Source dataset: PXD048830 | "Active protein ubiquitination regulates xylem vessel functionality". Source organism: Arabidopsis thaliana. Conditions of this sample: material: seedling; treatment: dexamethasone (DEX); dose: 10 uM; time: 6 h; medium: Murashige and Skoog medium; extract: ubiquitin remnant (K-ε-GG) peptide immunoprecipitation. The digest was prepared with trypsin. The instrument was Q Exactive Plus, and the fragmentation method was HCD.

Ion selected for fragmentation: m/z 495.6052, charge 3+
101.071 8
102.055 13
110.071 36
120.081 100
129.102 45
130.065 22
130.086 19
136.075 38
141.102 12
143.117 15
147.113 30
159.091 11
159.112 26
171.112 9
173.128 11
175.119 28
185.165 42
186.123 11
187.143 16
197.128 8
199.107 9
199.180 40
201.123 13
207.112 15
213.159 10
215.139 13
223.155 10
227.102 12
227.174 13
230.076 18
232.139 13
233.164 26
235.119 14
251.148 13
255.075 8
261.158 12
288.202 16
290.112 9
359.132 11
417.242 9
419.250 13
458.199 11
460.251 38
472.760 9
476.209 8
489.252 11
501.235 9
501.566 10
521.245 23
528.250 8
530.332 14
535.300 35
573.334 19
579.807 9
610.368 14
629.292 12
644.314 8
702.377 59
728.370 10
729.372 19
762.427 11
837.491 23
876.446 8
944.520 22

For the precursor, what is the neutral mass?
The calculation (m/z − 1.00728) × 3 returns 1483.794 Da.

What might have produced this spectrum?
VLDNVK[+114.0429]GDIELR
Certainty: 99%

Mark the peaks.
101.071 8 ?
102.055 13 E immonium
110.071 36 ?
120.081 100 ?
129.102 45 ?
130.065 22 ?
130.086 19 ?
136.075 38 ?
141.102 12 ?
143.117 15 ?
147.113 30 ?
159.091 11 ?
159.112 26 ?
171.112 9 ?
173.128 11 ?
175.119 28 y(1)+
185.165 42 a(2)+
186.123 11 ?
187.143 16 ?
197.128 8 ?
199.107 9 ?
199.180 40 ?
201.123 13 ?
207.112 15 ?
213.159 10 b(2)+
215.139 13 ?
223.155 10 ?
227.102 12 ?
227.174 13 ?
230.076 18 ?
232.139 13 ?
233.164 26 ?
235.119 14 ?
251.148 13 ?
255.075 8 ?
261.158 12 ?
288.202 16 y(2)+
290.112 9 ?
359.132 11 ?
417.242 9 y(3)+
419.250 13 ?
458.199 11 ?
460.251 38 ?
472.760 9 y(7)++
476.209 8 ?
489.252 11 ?
501.235 9 ?
501.566 10 ?
521.245 23 ?
528.250 8 ?
530.332 14 y(4)+
535.300 35 ?
573.334 19 ?
579.807 9 ?
610.368 14 ?
629.292 12 ?
644.314 8 ?
702.377 59 y(6)+
728.370 10 ?
729.372 19 ?
762.427 11 ?
837.491 23 ?
876.446 8 ?
944.520 22 y(7)+
Probably co-isolated: HLGVAGLGGLGHVAVK, charge 3, m/z 495.63; its peaks: y(1)+ (147.11), b(2)+ (251.15), b(6)+ (535.30), y(6)+ (610.37), b(9)+ (762.43), y(9)+ (837.49)